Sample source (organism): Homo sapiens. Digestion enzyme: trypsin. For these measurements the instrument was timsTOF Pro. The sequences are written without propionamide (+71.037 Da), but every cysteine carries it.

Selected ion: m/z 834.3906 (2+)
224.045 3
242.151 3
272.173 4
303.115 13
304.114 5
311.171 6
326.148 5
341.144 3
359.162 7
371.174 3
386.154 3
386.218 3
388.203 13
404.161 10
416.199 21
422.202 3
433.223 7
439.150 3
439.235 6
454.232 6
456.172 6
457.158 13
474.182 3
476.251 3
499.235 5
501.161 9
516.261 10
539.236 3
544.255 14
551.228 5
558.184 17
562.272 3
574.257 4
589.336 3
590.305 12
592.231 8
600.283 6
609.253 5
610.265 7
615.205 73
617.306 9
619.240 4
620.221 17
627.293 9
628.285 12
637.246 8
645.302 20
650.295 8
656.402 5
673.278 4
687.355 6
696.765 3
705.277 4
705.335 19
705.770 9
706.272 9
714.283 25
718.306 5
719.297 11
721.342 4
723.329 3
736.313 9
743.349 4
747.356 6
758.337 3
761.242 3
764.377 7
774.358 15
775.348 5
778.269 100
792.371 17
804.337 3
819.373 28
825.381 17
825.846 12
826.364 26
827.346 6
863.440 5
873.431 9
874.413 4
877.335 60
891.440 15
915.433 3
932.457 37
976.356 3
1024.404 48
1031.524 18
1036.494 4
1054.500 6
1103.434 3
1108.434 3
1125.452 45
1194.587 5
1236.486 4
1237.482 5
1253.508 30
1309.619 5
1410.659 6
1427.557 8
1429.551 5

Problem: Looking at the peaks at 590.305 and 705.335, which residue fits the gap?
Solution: Measured gap 115.030 versus residue mass 115.027: a match to asparagine (N) with deamidation.

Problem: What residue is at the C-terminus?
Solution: Arginine, symbol R.

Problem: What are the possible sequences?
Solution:
1. QETDYVLNN(+0.98)GFNPR 0.99

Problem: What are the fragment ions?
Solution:
| m/z | ion |
|---|---|
| 272.173 | y2 |
| 341.144 | b3-H2O |
| 386.218 | y3 |
| 456.172 | b4-H2O |
| 457.158 | b4-NH3 |
| 474.182 | b4 |
| 516.261 | y9^2 |
| 590.305 | y5 |
| 609.253 | a5 |
| 619.240 | b5-H2O |
| 620.221 | b5-NH3 |
| 637.246 | b5 |
| 705.335 | y6 |
| 718.306 | b6-H2O |
| 719.297 | b6-NH3 |
| 736.313 | b6 |
| 819.373 | y7 |
| 825.381 | prec-H2O^2 |
| 915.433 | y8-NH3 |
| 932.457 | y8 |
| 1031.524 | y9 |
| 1194.587 | y10 |
| 1309.619 | y11 |
| 1410.659 | y12 |